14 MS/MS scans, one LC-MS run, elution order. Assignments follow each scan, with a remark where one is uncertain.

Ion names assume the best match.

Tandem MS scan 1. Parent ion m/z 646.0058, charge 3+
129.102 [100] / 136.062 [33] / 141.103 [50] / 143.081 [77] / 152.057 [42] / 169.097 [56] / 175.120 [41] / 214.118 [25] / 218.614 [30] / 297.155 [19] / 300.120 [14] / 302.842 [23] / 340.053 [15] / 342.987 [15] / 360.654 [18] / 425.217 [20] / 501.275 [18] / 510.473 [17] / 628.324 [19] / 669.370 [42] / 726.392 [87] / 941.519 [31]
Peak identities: 175.120 y1 +R, 501.275 y5, 669.370 y7 +PA, 726.392 y8 +G, 941.519 y10 +SK, 143.081 b2 +AA, 214.118 b3 +A, 141.103 int AP-CO, 169.097 int AP, 297.155 int PAQ, 425.217 int PAQQ
Proposed peptide: AAAPAQQQTQSKGPAAGPTR
Estimated probability: 90%
Lower-ranked matches: none
Error: +1.7 ppm
Neutral mass: 1934.996 Da

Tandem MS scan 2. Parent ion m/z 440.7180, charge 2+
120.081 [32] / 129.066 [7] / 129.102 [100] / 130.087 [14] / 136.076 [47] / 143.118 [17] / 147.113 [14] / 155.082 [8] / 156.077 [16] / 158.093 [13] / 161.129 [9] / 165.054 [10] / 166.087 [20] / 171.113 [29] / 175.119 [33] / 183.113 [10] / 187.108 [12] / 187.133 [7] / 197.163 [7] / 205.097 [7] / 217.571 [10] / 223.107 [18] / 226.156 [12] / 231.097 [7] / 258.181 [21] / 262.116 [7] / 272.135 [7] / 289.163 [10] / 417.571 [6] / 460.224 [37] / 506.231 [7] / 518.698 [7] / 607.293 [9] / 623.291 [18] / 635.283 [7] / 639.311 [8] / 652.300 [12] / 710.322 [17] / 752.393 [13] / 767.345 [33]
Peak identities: 175.119 y1 +R, 289.163 y2 +N, 460.224 y4 +GN, 623.291 y5 +Y, 710.322 y6 +S, 767.345 y7 +G, 171.113 b2 +LG, 158.093 y1-NH3, 272.135 y2-NH3, 143.118 a2, 136.076 immonium Y
Proposed peptide: LGSYGNNR
Estimated probability: 99%
Lower-ranked matches: none
Error: +1.8 ppm
Neutral mass: 879.421 Da

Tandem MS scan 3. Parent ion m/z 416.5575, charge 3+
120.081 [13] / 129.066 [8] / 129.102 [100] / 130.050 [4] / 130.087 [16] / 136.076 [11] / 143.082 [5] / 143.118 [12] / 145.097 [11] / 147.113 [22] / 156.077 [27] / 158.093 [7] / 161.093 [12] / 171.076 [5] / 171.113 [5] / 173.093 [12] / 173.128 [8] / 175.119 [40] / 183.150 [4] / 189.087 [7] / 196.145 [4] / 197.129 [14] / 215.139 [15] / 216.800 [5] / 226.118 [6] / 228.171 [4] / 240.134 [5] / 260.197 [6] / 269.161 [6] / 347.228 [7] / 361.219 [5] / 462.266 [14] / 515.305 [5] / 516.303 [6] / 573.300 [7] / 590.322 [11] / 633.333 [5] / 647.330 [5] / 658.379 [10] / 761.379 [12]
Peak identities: 147.113 y1 +K, 260.197 y2 +L, 347.228 y3 +S, 647.330 y6 +AND, 761.379 y7 +N, 189.087 b2 +TS, 129.102 y1-H2O, 130.087 y1-NH3, 171.076 b2-H2O, 161.093 a2
Proposed peptide: TSGLKNANDSLK
Estimated probability: 99%
Lower-ranked matches: none
Error: -0.8 ppm
Neutral mass: 1246.651 Da

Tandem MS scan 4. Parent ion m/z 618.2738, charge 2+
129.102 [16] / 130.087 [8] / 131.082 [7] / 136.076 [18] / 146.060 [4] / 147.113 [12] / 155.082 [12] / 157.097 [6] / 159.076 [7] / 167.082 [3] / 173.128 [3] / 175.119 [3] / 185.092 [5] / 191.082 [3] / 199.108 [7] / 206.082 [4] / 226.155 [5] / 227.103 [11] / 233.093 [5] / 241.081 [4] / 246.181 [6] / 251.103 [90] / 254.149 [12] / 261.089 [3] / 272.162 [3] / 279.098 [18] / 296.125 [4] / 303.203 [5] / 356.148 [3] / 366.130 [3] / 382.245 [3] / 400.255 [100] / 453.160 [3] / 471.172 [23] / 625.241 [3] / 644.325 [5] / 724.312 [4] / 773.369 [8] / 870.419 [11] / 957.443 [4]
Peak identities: 147.113 y1 +K, 246.181 y2 +V, 303.203 y3 +G, 400.255 y4 +P, 644.325 y6 +ED, 773.369 y7 +E, 870.419 y8 +P, 957.443 y9 +S, 279.098 b2 +DY, 366.130 b3 +S, 129.102 y1-H2O, 130.087 y1-NH3, 382.245 y4-H2O, 261.089 b2-H2O, 251.103 a2, 155.082 int PG, 157.097 int GV, 167.082 int SP-H2O, 185.092 int SP, 199.108 int PE-CO, 227.103 int PE, 254.149 int PGV, 356.148 int PEE, 471.172 int PEED, 136.076 immonium Y
Proposed peptide: DYSPEEDPGVK
Estimated probability: 99%
Lower-ranked matches: none
Error: -1.9 ppm
Neutral mass: 1234.533 Da

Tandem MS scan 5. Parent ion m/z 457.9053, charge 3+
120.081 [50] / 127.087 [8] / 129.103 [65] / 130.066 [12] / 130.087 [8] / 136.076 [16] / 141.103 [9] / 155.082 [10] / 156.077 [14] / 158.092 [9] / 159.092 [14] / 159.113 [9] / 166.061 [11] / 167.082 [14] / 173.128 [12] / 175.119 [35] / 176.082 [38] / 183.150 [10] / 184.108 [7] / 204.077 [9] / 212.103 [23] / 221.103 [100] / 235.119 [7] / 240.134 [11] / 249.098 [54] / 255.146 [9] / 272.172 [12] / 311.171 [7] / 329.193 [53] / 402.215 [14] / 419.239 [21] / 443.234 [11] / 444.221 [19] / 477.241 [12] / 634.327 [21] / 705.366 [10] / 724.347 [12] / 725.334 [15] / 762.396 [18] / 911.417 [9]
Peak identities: 175.119 y1 +R, 419.239 y3 +PF, 634.327 y6 +GGT, 705.366 y7 +A, 762.396 y8 +G, 477.241 b11^2+, 158.092 y1-NH3, 402.215 y3-NH3, 240.134 b2-H2O, 311.171 b3-H2O, 120.081 immonium F
Proposed peptide: EKAPSPGAGGTPFR
Estimated probability: 90%
Lower-ranked matches: none
Error: -0.1 ppm
Neutral mass: 1370.694 Da

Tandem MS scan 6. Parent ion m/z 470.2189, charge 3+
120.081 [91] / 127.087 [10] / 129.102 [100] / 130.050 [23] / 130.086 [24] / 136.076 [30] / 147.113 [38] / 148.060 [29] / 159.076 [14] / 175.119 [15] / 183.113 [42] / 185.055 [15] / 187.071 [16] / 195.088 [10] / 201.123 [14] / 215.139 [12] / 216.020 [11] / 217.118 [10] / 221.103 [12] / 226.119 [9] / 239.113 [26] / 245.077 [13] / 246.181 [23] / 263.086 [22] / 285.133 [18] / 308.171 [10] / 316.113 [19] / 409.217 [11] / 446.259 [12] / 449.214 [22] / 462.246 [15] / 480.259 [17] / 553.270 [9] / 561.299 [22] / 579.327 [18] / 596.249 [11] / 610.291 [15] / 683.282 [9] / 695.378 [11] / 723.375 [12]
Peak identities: 147.113 y1 +K, 246.181 y2 +V, 446.259 y4 +AE, 561.299 y5 +D, 129.102 y1-H2O, 130.086 y1-NH3, 449.214 b4-H2O, 596.249 b5-H2O, 683.282 b6-H2O, 201.123 a2, 316.113 int DAE, 120.081 immonium F
Proposed peptide: EVTHM(ox)SFDAEVK
Estimated probability: 90%
Lower-ranked matches: none
Error: +0.6 ppm
Neutral mass: 1407.635 Da
Looks chimeric with: GLHTAVVDE/2 at m/z 470.74, with 148.060 y1, 263.086 y2, 308.171 b3, 409.217 b4, 480.259 b5, 579.327 b6

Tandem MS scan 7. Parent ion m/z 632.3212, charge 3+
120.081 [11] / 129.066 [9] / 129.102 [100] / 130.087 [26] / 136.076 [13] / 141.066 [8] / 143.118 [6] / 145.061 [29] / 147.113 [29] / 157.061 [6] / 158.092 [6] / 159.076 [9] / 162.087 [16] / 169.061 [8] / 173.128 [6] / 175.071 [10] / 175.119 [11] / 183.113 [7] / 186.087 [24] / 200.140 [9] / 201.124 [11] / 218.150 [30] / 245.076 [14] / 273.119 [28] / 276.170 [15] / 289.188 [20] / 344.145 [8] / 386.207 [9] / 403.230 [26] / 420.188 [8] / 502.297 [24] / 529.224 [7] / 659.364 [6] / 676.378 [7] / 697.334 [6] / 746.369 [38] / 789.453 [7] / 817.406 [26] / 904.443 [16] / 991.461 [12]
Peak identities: 147.113 y1 +K, 218.150 y2 +A, 289.188 y3 +A, 403.230 y4 +N, 502.297 y5 +V, 746.369 y7 +DE, 817.406 y8 +A, 904.443 y9 +S, 991.461 y10 +S, 145.061 b2 +SG, 273.119 b3 +Q, 420.188 b4 +F, 676.378 b6 +KK, 697.334 b13^2+, 129.102 y1-H2O, 130.087 y1-NH3, 200.140 y2-H2O, 201.124 y2-NH3, 386.207 y4-NH3, 141.066 int SA-H2O, 157.061 int SS-H2O, 158.092 int GQ-CO, 159.076 int SA, 175.071 int SS, 186.087 int GQ, 245.076 int DE, 276.170 int FK, 344.145 int DEV, 120.081 immonium F
Proposed peptide: SGQFKKLDSSADEVNAAK
Estimated probability: 99%
Lower-ranked matches: none
Error: -0.8 ppm
Neutral mass: 1893.942 Da

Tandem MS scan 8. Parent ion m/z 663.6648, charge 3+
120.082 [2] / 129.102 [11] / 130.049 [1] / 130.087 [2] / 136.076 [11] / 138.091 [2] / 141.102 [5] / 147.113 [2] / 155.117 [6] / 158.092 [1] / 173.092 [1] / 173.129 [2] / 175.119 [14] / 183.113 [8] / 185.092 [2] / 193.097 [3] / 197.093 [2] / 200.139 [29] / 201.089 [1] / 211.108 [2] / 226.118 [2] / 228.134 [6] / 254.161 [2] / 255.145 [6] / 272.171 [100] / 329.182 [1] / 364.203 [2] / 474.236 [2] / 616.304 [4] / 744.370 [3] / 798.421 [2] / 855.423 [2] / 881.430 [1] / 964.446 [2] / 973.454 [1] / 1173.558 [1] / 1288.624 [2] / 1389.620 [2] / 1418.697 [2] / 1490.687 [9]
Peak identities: 175.119 y1 +R, 272.171 y2 +P, 616.304 y5 +TQD, 744.370 y6 +Q, 964.446 y8 +GY, 1288.624 y12, 881.430 y16^2+, 228.134 b2 +NL, 329.182 b3 +T, 855.423 b8, 158.092 y1-NH3, 254.161 y2-H2O, 255.145 y2-NH3, 1173.558 y11-H2O, 211.108 b2-NH3, 200.139 a2, 226.118 int PGA, 136.076 immonium Y
Proposed peptide: NLTTDRPGAVGYQTQDPR
Estimated probability: 99%
Lower-ranked matches: none
Error: +0.7 ppm
Neutral mass: 1987.973 Da

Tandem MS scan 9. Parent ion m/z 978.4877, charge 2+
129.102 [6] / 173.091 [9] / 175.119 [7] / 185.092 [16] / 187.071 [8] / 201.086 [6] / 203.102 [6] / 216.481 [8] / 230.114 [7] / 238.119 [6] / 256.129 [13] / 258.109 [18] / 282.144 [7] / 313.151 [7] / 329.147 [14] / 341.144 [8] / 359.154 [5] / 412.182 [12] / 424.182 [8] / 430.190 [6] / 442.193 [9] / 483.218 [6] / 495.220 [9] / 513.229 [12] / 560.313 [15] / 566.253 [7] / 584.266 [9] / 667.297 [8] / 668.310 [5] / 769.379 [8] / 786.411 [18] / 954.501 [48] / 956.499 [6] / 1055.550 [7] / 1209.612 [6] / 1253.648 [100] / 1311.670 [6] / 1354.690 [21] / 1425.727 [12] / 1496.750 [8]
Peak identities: 175.119 y1 +R, 560.313 y5, 786.411 y7 +PE, 954.501 y9 +PA, 1055.550 y10 +T, 1253.648 y12 +PT, 1354.690 y13 +T, 1425.727 y14 +A, 1496.750 y15 +A, 203.102 b2 +TT, 769.379 y7-NH3, 185.092 b2-H2O, 256.129 b3-H2O, 313.151 b4-H2O, 442.193 b5-H2O, 513.229 b6-H2O, 584.266 b7-H2O, 173.091 int TA, 187.071 int GE, 201.086 int EA, 230.114 int TAG, 258.109 int AGE, 329.147 int AGEA, 359.154 int TAGE
Proposed peptide: TTAGEAATPTTPAPETGLNR
Estimated probability: 99%
Lower-ranked matches: none
Error: +0.6 ppm
Neutral mass: 1954.961 Da

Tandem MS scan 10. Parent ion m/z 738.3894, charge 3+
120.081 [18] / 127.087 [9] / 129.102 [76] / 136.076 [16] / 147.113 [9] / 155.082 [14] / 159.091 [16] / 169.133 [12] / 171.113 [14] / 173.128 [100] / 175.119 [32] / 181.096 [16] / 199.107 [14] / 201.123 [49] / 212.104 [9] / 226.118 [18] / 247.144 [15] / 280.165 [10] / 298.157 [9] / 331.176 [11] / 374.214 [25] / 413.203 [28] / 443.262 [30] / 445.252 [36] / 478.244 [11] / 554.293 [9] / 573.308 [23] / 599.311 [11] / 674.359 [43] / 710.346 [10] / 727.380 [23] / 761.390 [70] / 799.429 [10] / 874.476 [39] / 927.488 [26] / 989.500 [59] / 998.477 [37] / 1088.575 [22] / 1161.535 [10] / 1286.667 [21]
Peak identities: 175.119 y1 +R, 374.214 y4 +GAA, 445.252 y5 +A, 573.308 y6 +Q, 674.359 y7 +T, 761.390 y8 +S, 874.476 y9 +L, 989.500 y10 +D, 1088.575 y11 +V, 1286.667 y13 +PT, 201.123 b2 +SL, 799.429 b8, 927.488 b9 +Q, 554.293 b11-H2O^2+, 173.128 a2, 127.087 int GP-CO, 155.082 int GP, 171.113 int LG, 181.096 int PT-H2O, 199.107 int PT, 226.118 int QP, 413.203 int PTVD
Proposed peptide: SLGPSTKQQPTVDLSTQAGAAR
Estimated probability: 99%
Lower-ranked matches: none
Error: +0.7 ppm
Neutral mass: 2212.146 Da

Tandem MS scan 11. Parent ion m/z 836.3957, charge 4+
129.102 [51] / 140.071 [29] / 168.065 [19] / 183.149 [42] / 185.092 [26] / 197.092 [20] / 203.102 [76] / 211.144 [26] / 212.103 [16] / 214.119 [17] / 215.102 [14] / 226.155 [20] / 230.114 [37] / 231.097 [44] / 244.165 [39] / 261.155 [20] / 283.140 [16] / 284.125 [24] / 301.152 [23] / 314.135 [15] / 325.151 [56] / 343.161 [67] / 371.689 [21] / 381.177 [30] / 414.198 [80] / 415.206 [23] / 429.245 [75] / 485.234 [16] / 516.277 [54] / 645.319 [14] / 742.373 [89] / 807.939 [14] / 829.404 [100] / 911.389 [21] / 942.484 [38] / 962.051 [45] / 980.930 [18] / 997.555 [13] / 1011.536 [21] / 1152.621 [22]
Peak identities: 261.155 y2 +NK, 429.245 y4 +PA, 516.277 y5 +S, 645.319 y6 +E, 742.373 y7 +P, 371.689 y7^2+, 829.404 y8 +S, 415.206 y8^2+, 942.484 y9 +I, 1152.621 y11 +PL, 231.097 b2 +TE, 129.102 y1-H2O, 203.102 a2, 183.149 int PL-CO, 185.092 int SP, 211.144 int PL, 283.140 int PAN, 284.125 int PAD, 301.152 int GDK, 314.135 int SPE, 381.177 int PPAD
Proposed peptide: TEPPADMLNGDKSKDSSQSSDPLISPESPANK
Estimated probability: 90%
Lower-ranked matches: none
Error: -1.0 ppm
Neutral mass: 3341.554 Da

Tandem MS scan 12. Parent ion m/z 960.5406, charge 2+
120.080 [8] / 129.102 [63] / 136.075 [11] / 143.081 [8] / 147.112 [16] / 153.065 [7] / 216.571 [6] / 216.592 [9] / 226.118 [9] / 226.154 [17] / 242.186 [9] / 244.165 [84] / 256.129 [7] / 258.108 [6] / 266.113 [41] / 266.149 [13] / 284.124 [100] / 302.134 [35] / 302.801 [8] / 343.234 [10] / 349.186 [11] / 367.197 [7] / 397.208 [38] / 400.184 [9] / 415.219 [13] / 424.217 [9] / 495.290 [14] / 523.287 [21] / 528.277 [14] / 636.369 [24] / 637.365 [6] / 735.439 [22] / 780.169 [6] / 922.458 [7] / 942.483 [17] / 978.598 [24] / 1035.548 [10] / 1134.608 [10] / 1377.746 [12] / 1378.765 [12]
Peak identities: 147.112 y1 +K, 244.165 y2 +P, 343.234 y3 +V, 978.598 y10, 302.134 b3 +(ac)-AST, 415.219 b4 +L, 942.483 b9, 129.102 y1-H2O, 226.154 y2-H2O, 284.124 b3-H2O, 397.208 b4-H2O, 226.118 int QP, 242.186 int LK, 266.149 int PPA, 367.197 int PPAT, 400.184 int PSSQ, 424.217 int PPATG, 523.287 int PPATGV
Proposed peptide: (ac)-ASTLKPSSQPPATGVIVPK
Estimated probability: 90%
Lower-ranked matches: none
Error: -3.2 ppm
Neutral mass: 1919.067 Da

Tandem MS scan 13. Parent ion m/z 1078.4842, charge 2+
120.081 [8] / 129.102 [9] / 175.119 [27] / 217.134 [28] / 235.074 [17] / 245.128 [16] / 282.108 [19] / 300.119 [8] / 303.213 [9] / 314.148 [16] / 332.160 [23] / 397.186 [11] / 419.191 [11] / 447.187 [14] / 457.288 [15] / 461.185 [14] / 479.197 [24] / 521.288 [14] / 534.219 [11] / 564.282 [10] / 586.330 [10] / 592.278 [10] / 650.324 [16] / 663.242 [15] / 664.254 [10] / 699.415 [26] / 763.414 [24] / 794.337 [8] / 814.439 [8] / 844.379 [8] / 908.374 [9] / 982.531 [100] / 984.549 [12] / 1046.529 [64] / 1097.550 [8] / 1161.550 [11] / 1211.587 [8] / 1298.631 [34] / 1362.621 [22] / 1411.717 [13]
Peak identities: 175.119 y1 +R, 303.213 y2 +K, 521.288 y4 +AM(ox), 650.324 y5 +E, 763.414 y6 +I, 1046.529 y9 +PAD, 1161.550 y10 +D, 1362.621 y12 +SN, 300.119 b3 +DSP, 447.187 b4 +F, 534.219 b5 +S, 794.337 b7 +M(ox)I, 457.288 y4-CH4SO, 586.330 y5-CH4SO, 699.415 y6-CH4SO, 814.439 y7-CH4SO, 982.531 y9-CH4SO, 1298.631 y12-CH4SO, 1411.717 y13-CH4SO, 282.108 b3-H2O, 663.242 b6-H2O, 419.191 a4, 314.148 int SPF-H2O, 332.160 int SPF, 479.197 int PFSM(ox), 592.278 int PFSM(ox)I, 120.081 immonium F
Proposed peptide: DSPFSM(ox)ISNDPADIEAM(ox)KR
Estimated probability: 99%
Lower-ranked matches: none
Error: -1.1 ppm
Neutral mass: 2154.954 Da

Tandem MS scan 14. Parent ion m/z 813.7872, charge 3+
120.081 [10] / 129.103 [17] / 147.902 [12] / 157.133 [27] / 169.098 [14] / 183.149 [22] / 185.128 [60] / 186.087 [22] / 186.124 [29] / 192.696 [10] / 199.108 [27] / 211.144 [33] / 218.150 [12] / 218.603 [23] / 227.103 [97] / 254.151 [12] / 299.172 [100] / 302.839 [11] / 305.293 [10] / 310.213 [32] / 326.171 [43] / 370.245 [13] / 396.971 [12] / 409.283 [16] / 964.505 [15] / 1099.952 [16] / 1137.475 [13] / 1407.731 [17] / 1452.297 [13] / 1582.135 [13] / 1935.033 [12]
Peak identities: 218.150 y2 +AK, 964.505 y9, 1407.731 y13, 185.128 b2 +IA, 299.172 b3 +N, 129.103 y1-H2O, 157.133 a2, 310.213 int VPL, 326.171 int VPE, 409.283 int VPLV, 120.081 immonium F
Proposed peptide: IANVPEVPLVVESKTFENAAIAK
Estimated probability: 60%
Lower-ranked matches: none of these [40%]
Neutral mass: 2438.340 Da

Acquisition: Recorded for this sample: material: conidial surface peptides (trypsin shaving); medium: potato dextrose agar. Cleavage enzyme: trypsin. Instrument: Q Exactive HF.